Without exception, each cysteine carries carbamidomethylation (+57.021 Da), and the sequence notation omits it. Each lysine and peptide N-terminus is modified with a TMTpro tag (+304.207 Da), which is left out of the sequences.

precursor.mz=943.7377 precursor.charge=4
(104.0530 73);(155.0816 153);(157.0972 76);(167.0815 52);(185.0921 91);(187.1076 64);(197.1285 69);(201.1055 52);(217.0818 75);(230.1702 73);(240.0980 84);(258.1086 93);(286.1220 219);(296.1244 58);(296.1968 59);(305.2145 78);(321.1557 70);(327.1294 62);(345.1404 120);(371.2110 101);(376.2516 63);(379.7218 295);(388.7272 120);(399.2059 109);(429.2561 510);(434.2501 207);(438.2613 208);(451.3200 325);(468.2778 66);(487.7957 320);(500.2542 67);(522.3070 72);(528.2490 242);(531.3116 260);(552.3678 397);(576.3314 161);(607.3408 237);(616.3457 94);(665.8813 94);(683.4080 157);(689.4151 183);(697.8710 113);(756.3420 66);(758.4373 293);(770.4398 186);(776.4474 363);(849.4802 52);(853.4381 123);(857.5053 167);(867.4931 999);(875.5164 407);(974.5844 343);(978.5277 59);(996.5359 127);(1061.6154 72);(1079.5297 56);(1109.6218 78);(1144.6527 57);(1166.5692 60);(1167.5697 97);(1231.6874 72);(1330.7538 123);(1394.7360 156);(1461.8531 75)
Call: AAELSVVSTSVISEQSEQPMPGMLEPSMTK
Chance of being right: 0.99
Modifications: only the fixed ones | Intensity explained: 68% | Backbone bonds with an ion: 16 of 29 | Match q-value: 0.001 | From protein: Protein SON (Son, Q9QX47) | Position in protein: 208-237 | Order taken from the database: A2-E3, T9-I12, S13-M20, P21-M23
Labelled peaks: 104.0530 -> immonium M, 155.0816 -> internal-PG, 157.0972 -> internal-PS-CO, 167.0815 -> internal-PS-H2O, 185.0921 -> internal-PS, 187.1076 -> internal-SV, 217.0818 -> internal-SE, 240.0980 -> internal-EQ-H2O, 258.1086 -> internal-EQ, 286.1220 -> internal-MPG, 305.2145 -> tag ion, 327.1294 -> internal-SEQ-H2O, 345.1404 -> internal-SEQ, 376.2516 -> b1, 399.2059 -> internal-PGML, 434.2501 -> y5(2+), 451.3200 -> y1, 528.2490 -> internal-PGMLE, 552.3678 -> y2, 576.3314 -> b3, 683.4080 -> y3, 689.4151 -> b4, 697.8710 -> y10(2+), 758.4373 -> b5-H2O, 770.4398 -> y4, 776.4474 -> b5, 849.4802 -> y5-H2O, 857.5053 -> b6-H2O, 867.4931 -> y5, 875.5164 -> b6, 974.5844 -> b7, 978.5277 -> y6-H2O, 996.5359 -> y6, 1061.6154 -> b8, 1109.6218 -> y7, 1144.6527 -> b9-H2O, 1231.6874 -> b10-H2O, 1330.7538 -> b11-H2O, 1394.7360 -> y10, 1461.8531 -> b12

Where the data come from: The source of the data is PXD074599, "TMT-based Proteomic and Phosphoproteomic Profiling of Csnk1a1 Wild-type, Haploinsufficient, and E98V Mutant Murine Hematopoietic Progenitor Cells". organism=Mus musculus. Protease for the digest: trypsin. MS instrument: Orbitrap Exploris 480 | fragmentation: HCD.